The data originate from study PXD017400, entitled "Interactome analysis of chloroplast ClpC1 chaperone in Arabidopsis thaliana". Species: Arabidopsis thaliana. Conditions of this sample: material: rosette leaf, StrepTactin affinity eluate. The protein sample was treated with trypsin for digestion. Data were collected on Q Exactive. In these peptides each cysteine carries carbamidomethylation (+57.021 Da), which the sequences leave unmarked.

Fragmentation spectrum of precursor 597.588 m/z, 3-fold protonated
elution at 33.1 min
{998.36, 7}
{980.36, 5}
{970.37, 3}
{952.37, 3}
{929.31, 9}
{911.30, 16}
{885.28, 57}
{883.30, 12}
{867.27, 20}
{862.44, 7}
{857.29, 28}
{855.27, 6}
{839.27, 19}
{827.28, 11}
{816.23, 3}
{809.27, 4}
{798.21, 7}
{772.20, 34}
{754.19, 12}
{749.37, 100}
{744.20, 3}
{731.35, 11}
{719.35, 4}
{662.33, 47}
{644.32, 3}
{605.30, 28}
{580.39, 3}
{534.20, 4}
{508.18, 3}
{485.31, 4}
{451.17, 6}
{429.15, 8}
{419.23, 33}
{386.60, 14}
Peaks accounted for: -
Possible identities: none found